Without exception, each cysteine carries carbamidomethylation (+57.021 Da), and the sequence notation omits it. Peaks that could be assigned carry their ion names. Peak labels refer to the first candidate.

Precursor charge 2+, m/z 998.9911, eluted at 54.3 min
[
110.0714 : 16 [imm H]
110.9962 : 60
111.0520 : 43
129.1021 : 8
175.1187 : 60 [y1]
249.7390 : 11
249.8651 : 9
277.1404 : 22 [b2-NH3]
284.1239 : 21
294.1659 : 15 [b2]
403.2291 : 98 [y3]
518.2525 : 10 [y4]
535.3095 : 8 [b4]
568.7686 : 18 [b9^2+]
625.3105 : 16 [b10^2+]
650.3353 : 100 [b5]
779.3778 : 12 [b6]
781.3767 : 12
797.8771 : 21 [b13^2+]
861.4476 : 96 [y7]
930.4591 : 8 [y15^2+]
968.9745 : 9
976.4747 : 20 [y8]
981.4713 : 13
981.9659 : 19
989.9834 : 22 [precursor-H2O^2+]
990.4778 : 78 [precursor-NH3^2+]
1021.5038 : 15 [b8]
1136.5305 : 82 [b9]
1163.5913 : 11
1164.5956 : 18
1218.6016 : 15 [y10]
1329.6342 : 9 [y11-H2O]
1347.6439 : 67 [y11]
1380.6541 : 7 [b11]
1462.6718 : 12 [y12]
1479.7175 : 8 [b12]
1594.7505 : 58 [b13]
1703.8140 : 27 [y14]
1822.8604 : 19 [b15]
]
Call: HRLQN(+0.98)EIEDLMVDVER (secure, 99%)
Elemental formula: C83H137N25O30S
Mass error: -0.4 ppm
Backbone bonds with an ion: 12 of 15
Observed mass: 1995.968 Da
Order not shown by the fragments: L3-Q4, I7-E8, V14-E15

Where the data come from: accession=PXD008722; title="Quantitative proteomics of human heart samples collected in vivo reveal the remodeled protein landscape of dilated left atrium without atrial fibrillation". The biological material was derived from Homo sapiens. Experimental condition: material: right atrium biopsy; clinical group: mitral valve regurgitation; fraction: 11. The sample was digested using trypsin. Instrument and fragmentation method: Q Exactive, HCD.